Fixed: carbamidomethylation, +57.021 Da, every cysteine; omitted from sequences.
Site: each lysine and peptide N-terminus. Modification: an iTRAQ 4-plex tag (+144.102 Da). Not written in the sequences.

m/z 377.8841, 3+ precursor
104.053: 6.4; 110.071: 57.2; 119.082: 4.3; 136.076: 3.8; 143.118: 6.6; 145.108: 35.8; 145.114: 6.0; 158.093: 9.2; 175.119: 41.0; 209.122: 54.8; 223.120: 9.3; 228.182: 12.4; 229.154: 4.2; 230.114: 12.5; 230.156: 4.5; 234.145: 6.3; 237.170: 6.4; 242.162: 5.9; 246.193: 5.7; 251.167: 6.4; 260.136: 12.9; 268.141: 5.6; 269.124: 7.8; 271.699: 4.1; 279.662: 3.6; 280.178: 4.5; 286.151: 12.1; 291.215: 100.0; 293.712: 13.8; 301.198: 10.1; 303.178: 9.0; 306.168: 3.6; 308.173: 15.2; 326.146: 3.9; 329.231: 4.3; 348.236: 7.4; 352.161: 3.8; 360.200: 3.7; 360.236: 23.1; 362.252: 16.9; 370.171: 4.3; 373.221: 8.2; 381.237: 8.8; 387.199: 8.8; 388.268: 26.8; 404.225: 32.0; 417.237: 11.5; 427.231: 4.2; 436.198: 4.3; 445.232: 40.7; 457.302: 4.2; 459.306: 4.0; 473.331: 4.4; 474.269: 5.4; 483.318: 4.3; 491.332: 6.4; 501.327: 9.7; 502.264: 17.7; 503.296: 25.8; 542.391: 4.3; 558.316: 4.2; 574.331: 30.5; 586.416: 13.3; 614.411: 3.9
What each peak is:
175.12: y1 +R
303.18: y2 +Q
404.23: y3 +T
503.30: y4 +V
574.33: y5 +A
308.17: b1 +Y
445.23: b2 +H
223.12: b2^2
558.32: b3 +L
279.66: b3^2
158.09: y1-NH3
286.15: y2-NH3
387.20: y3-NH3
280.18: a1
417.24: a2
110.07: imm. H
136.08: imm. Y
145.11: tag ion
What it could be:
#1 YHLAVTQR: 99%
Modifications: only the fixed ones
Chemical formula: C48[13C]3H82N15[15N]O13
Share of listed intensity explained: 42%
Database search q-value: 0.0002
Taxon: Mus musculus
Measured neutral mass: 1130.630 Da
Order taken from the database: none

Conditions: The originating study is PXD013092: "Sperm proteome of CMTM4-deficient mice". The material is from Mus musculus. Recorded for this sample: material: sperm; itraq mix: Cmtm4 knockout and wild type. The enzyme used for digestion was trypsin. The peptides were measured on Q Exactive.